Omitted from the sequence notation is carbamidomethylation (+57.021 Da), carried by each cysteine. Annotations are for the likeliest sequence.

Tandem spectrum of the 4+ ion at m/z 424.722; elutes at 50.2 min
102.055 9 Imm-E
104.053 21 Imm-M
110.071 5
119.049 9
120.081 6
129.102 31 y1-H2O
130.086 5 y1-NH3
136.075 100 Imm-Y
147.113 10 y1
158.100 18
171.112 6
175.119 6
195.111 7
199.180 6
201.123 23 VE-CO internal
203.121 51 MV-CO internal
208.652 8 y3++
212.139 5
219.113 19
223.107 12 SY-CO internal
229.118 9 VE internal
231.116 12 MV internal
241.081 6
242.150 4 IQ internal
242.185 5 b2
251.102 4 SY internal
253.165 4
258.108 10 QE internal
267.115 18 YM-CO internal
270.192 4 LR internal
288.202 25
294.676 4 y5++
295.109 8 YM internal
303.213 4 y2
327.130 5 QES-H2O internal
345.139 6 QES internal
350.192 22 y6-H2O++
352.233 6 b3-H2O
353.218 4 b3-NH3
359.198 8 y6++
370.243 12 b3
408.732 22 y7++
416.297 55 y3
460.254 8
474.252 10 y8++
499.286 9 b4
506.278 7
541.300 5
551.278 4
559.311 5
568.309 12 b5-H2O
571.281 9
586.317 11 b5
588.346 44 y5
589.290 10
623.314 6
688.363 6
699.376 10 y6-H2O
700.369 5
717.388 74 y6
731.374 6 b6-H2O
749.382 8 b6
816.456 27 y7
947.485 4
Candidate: KIQESYMVEGDLRK
Confidence in the match: very high
Modifications: none
Molecular formula: C73H122N20O24S
Calculated mass: 1694.8662 Da
Intensity explained: 78%
Observed mass: 1694.859 Da

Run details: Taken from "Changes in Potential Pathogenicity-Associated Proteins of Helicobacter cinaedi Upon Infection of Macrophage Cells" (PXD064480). Species of origin: Helicobacter cinaedi CCUG 18818 = ATCC BAA-847. Experimental condition: strain: ATCC BAA-847. The enzyme used for digestion was trypsin. The measurements were made on Q Exactive HF.